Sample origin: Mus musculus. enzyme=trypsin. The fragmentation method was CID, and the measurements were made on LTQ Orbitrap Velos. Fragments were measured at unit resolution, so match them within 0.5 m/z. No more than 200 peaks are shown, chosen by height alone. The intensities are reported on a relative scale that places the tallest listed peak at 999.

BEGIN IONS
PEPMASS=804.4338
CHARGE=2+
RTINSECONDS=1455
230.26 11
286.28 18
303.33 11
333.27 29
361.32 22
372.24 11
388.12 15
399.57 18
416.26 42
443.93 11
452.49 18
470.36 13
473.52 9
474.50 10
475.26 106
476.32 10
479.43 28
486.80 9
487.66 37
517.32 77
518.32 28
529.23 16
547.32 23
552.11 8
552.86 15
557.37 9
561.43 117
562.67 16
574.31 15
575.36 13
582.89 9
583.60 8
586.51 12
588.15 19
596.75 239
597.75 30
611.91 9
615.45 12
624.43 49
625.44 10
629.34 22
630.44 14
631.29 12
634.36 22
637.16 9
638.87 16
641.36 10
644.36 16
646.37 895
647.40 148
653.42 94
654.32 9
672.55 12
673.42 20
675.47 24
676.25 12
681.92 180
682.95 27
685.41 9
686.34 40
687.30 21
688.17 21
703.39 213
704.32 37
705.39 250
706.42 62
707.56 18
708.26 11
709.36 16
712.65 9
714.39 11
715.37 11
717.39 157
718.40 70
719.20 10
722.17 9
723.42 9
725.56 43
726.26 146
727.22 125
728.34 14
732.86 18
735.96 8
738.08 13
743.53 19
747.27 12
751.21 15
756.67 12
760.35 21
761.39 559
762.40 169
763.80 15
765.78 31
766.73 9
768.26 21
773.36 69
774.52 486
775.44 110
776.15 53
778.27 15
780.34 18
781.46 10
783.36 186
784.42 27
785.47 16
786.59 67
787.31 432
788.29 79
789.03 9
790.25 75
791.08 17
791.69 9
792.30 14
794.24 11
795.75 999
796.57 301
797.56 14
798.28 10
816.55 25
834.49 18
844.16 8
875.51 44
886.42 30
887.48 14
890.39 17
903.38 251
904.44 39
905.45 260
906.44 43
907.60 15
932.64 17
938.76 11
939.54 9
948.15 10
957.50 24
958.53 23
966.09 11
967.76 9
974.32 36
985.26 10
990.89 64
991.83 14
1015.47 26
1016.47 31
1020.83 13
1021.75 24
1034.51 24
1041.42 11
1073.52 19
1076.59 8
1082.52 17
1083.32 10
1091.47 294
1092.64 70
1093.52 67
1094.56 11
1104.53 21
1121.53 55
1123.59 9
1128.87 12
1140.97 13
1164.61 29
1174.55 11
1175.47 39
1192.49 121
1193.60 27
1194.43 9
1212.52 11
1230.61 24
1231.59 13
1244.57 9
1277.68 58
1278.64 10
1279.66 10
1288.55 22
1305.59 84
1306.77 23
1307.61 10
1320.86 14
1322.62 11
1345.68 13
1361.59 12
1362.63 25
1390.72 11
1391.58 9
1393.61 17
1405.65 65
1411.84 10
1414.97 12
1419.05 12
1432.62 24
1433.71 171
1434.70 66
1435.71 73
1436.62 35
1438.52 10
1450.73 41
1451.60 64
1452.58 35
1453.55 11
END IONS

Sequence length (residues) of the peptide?
Peptide length = 13 residues.

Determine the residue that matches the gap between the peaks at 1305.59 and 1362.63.
gap=57.04; residue=glycine (G); residue mass=57.02

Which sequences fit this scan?
  (tmt)-MRGEAEAFAIGAR - 0.99

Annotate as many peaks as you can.
416.26 y(4) | 634.36 y(6) +FA | 705.39 y(7) +A | 905.45 y(9) +AE | 1034.51 y(10) +E | 1091.47 y(11) +G | 624.43 y(12)++ +R | 361.32 b(1) +(tmt)-M | 517.32 b(2) +R | 703.39 b(4) +GE | 774.52 b(5) +A | 903.38 b(6) +E | 1121.53 b(8) +AF | 561.43 b(8)++ | 1192.49 b(9) +A | 596.75 b(9)++ | 1305.59 b(10) +I | 653.42 b(10)++ | 1362.63 b(11) +G | 681.92 b(11)++ | 1433.71 b(12) +A | 717.39 b(12)++ | 1016.47 y(10)-H2O | 1230.61 y(12)-NH3 | 686.34 b(4)-NH3 | 886.42 b(6)-NH3 | 957.50 b(7)-NH3 | 1104.53 b(8)-NH3 | 1175.47 b(9)-NH3 | 1288.55 b(10)-NH3 | 333.27 a(1) | 1164.61 a(9) | 1277.68 a(10) | 795.75 parent-H2O++ | 518.32 b(2) isotope | 687.30 b(4)-NH3 isotope | 704.32 b(4) isotope | 706.42 y(7) isotope | 775.44 b(5) isotope | 904.44 b(6) isotope | 906.44 y(9) isotope | 1092.64 y(11) isotope | 1193.60 b(9) isotope | 1231.59 y(12)-NH3 isotope | 1306.77 b(10) isotope | 1434.70 b(12) isotope

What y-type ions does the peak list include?
y4, y6, y7, y9, y10, y11 and y12.

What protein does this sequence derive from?
Flotillin-1 (Flot1, O08917), residues 318 to 330.